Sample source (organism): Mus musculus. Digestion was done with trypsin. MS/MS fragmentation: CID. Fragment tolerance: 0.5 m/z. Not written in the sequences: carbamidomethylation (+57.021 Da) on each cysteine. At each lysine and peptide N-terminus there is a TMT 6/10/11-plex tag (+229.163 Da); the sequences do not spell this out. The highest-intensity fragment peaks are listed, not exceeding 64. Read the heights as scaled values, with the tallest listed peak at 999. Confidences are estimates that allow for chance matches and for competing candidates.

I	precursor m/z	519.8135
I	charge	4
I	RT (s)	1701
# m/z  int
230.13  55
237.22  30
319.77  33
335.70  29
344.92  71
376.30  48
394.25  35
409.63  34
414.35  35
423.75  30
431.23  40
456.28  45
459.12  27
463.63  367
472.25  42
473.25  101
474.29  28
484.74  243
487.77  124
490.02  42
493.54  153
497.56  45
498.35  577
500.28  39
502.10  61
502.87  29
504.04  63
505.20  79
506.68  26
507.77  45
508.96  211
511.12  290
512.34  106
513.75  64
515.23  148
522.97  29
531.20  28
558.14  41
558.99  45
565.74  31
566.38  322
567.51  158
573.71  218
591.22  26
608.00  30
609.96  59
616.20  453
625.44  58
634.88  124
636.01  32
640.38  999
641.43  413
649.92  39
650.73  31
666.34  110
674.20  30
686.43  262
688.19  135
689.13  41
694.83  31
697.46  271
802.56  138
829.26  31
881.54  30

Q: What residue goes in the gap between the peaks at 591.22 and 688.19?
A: The match is proline (P): gap 96.97, residue mass 97.05.

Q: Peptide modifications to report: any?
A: No.

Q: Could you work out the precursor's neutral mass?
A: It is 2075.225 Da, since (m/z − 1.00728) × 4 gives that value.

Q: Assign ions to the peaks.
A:
ion	m/z
y1	376.30
y3	591.22
y4	688.19
y7++	522.97
y8++	566.38
y9++	616.20
y10++	697.46
y12++	802.56
b2	473.25
b2-NH3	456.28
b4-NH3	666.34
b10+++ or y2	463.63
prec-H2O++++	515.23
b2 13C	474.29
y4 13C	689.13

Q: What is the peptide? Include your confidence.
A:
  SRPIYVSTVRPQSK 99%

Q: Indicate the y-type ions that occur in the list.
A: y1, y3, y4, y7, y8, y9, y10 and y12.